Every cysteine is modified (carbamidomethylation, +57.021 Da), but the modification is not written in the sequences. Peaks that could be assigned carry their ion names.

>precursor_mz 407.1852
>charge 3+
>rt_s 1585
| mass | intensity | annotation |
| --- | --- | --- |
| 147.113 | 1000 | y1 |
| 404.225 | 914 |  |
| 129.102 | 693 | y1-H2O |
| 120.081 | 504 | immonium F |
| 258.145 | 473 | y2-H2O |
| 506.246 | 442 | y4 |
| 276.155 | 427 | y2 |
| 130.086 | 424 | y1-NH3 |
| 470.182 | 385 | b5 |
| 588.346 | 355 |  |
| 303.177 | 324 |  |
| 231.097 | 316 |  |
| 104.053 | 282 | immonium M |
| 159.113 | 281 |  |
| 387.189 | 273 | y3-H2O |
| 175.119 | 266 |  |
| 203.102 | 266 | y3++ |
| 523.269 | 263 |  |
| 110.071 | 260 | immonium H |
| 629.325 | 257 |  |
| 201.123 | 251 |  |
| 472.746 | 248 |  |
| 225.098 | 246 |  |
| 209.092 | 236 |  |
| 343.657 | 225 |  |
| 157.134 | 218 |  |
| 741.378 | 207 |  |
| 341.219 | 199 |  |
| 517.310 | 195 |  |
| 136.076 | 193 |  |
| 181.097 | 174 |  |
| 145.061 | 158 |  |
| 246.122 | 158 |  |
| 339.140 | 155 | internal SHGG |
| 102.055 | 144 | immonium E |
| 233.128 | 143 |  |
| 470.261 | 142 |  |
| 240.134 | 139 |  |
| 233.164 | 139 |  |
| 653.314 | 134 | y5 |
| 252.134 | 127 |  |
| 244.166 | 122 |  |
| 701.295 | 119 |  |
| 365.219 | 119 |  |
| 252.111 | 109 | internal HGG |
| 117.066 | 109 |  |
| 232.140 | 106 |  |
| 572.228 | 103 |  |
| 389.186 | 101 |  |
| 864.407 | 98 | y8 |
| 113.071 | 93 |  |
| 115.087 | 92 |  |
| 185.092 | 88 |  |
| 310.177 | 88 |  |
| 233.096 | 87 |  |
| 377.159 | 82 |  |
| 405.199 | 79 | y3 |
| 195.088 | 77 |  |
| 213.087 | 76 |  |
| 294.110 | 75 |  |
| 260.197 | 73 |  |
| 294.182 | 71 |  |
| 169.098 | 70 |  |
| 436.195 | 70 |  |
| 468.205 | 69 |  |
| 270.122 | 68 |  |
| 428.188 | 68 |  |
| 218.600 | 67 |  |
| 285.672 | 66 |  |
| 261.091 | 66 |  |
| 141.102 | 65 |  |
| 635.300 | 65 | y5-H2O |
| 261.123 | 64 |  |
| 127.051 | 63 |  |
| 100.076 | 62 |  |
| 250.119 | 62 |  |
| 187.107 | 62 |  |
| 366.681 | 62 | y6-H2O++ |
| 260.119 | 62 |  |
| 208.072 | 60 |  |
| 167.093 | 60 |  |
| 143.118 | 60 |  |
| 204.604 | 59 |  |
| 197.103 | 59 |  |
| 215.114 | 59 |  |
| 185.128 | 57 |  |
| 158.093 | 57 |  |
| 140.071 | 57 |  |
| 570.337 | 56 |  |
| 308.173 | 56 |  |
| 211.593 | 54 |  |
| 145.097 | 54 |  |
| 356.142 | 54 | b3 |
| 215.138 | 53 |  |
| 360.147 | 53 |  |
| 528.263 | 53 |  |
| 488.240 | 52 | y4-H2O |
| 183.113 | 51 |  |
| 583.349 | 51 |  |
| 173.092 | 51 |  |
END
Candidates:
1. MSHGGPFTEEK | very high, 99%
PTMs: none
Formula: C52H78N14O18S
Theoretical neutral mass: 1218.5339 Da
Explained intensity: 39%
From protein: Solute carrier family 15 member 4 (SLC15A4, Q8N697)
Location: 301-311

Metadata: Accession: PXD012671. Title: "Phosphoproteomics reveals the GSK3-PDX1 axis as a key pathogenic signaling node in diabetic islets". Species listed for the study: Homo sapiens and Mus musculus. The sample: material: pancreatic islets. Protein cleavage by trypsin. Mass spectrometer Q Exactive, fragmentation HCD.